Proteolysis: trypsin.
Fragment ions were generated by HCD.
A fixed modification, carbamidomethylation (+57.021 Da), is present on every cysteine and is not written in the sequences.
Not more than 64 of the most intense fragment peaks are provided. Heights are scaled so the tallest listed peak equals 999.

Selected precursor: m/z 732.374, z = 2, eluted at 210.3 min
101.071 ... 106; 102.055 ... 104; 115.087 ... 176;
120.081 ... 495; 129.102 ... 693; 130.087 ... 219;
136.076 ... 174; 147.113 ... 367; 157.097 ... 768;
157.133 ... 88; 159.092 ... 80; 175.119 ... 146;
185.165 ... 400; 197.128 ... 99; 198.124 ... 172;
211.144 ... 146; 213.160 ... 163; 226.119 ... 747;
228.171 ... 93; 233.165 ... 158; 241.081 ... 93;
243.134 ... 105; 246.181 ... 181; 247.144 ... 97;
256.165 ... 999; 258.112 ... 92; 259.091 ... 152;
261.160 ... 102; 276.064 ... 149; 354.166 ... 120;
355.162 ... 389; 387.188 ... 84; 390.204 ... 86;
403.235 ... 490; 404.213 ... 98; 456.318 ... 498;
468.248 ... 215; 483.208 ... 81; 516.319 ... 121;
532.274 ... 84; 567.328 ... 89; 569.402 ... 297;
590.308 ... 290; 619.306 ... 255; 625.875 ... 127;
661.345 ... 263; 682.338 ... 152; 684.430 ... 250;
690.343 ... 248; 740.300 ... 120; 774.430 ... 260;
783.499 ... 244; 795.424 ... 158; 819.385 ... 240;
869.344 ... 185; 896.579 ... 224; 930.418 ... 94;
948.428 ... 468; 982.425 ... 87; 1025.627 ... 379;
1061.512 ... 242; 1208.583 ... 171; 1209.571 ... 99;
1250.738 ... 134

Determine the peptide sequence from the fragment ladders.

The precursor's neutral mass is 1462.733 Da, given m/z 732.374 and charge 2+.

Beginning at water plus a proton (19.018), read the y ions from the C-terminus:
y1 147.113: +128.095 = K
y3 404.213: +257.100 = a gap that may be A + W, or C(+57.02) + P, or E + Q (this step gives no order)
y4 532.274: +128.061 = Q
y5 619.306: +87.032 = S
y6 690.343: +71.037 = A
y7 819.385: +129.042 = E
y8 948.428: +129.043 = E
y9 1061.512: +113.084 = L/I
y10 1208.583: +147.071 = F
Remainder from the last y ion to MH+: 255.16 = a gap that may be R + V (this step gives no order)

b series (read from the N-terminus; start 1.007, a proton):
b 157.097: +156.090 = a gap that may be R, or G + V (this step gives no order)
b 256.165: +99.068 = V
b 403.235: +147.070 = F
b 516.319: +113.084 = L/I

The steps fix [gap 156.090]VFLEEASQ[gap 257.100]K, where a mass stands for residues that they leave open. Leu and Ile weigh the same, so both are written L.

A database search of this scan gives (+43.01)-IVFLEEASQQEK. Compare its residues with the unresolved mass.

156.090 Da is (+43.01)-I, whose residues add up to 156.090.
257.100 Da is QE, whose residues add up to 257.101.
The peptide's calculated mass is 1462.730 Da.

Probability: 99%
Marked peaks: b2 (256.165); b1 (157.097); a1 (129.102); imm F (120.081); b3 (403.235); y8 (948.428); y1 (147.113); y5 (619.306); y6 (690.343); y9 (1061.512); y7 (819.385); y1-17 (130.087); y10 (1208.583); internal-FL-28 (233.165); internal-EE (259.091); b4 (516.319); imm Q (101.071); internal-LE (243.134); imm E (102.055); internal-FL (261.160); y3 (404.213); internal-VF (247.144); y8-18 (930.418); internal-EE-18 (241.081); a2 (228.171); internal-FLE (390.204); y3-17 (387.188); y4 (532.274)